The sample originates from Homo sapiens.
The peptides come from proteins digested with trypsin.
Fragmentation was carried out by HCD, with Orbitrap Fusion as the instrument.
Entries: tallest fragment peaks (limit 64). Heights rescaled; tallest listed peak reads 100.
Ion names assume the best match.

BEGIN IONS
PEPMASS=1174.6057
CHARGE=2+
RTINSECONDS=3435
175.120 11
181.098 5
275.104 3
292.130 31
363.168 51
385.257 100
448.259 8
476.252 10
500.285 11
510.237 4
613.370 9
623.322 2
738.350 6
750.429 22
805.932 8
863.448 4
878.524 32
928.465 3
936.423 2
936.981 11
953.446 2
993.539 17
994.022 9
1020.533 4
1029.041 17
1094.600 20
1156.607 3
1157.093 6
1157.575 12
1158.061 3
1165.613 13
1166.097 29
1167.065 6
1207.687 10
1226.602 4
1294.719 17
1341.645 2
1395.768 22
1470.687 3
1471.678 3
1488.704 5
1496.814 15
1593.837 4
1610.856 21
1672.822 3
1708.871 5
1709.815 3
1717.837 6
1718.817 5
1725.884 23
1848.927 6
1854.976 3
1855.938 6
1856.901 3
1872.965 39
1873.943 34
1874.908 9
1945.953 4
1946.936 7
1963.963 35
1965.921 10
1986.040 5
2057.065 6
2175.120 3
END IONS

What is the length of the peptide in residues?
20 residues long.

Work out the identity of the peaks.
[(175.120, "y1"), (275.104, "b2-NH3"), (292.130, "b2"), (363.168, "b3"), (385.257, "y3"), (448.259, "a4"), (476.252, "b4"), (500.285, "y4"), (613.370, "y5"), (623.322, "b5"), (738.350, "b6"), (750.429, "y6"), (805.932, "y14²⁺"), (863.448, "y15²⁺"), (878.524, "y7"), (928.465, "y16-NH3²⁺"), (936.423, "b8-NH3"), (936.981, "y16²⁺"), (953.446, "b8"), (1020.533, "y18-NH3²⁺"), (1029.041, "y18²⁺"), (1094.600, "y9"), (1166.097, "prec-NH3²⁺"), (1207.687, "y10"), (1294.719, "y11"), (1395.768, "y12"), (1470.687, "b13"), (1471.678, "b13 iso1"), (1496.814, "y13"), (1593.837, "y14-NH3"), (1610.856, "y14"), (1708.871, "y15-NH3"), (1717.837, "b15-H2O"), (1718.817, "b15-NH3"), (1725.884, "y15"), (1848.927, "b16"), (1855.938, "y16-NH3"), (1872.965, "y16"), (1945.953, "b17-H2O"), (1946.936, "b17-NH3"), (1963.963, "b17"), (1986.040, "y17"), (2057.065, "y18")]

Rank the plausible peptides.
1) YQAIFDNTTSLTDKHLDPIR (very strong, 99%)

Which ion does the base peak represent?
At m/z 385.257 the ion is y3, which denotes the last 3 residues (PIR), charge 1+.

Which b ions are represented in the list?
b2, b3, b4, b5, b6, b8, b13, b16 and b17.